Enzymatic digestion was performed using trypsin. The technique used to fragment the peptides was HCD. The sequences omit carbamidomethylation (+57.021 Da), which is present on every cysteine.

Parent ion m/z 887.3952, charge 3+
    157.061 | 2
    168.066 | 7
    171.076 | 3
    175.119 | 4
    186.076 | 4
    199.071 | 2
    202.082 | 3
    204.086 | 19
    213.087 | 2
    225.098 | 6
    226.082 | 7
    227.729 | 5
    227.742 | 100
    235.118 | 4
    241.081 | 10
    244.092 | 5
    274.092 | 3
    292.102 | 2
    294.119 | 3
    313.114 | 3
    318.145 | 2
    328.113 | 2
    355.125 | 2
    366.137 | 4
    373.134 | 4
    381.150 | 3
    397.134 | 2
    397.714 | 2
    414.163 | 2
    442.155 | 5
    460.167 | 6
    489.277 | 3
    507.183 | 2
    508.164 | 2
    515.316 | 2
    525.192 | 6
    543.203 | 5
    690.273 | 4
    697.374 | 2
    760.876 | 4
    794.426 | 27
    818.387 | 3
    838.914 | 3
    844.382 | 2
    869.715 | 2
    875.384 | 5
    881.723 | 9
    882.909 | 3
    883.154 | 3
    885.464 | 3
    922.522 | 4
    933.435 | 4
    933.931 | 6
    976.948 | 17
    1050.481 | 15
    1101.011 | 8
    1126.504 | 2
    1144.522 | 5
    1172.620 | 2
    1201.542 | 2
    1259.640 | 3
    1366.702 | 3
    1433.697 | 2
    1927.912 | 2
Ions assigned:
y1 +R	175.119
y4 +SNL	489.277
y6 +HA	697.374
y7 +P	794.426
y7++	397.714
y8 +K	922.522
y10 +SY	1172.620
y11 +S	1259.640
y13 +SS	1433.697
y14++ +S	760.876
y15++ +D	818.387
y16++ +E	882.909
y17++ +T	933.435
y18++ +S	976.948
y19++ +F	1050.481
y20++ +T	1101.011
y21++ +S	1144.522
y22++ +N	1201.542
y23+++ +E	844.382
b3 +(ac)-SEN	373.134
b4 +S	460.167
b2-H2O	241.081
b3-H2O	355.125
b4-H2O	442.155
b5-H2O	543.203
b6-H2O	690.273
parent-NH3+++	881.723
y17++ isotope	933.931
Match: (ac)-SENSTFSTEDSSSSSYKPHASNLR (confidence 0.99)
Modifications: acetylation on the N-terminus
Theoretical neutral mass: 2659.1634 Da
Explained intensity: 41%
Precursor neutral mass: 2659.164 Da
Stretches of unproven order: S15-Y16, H19-A20, S21-L23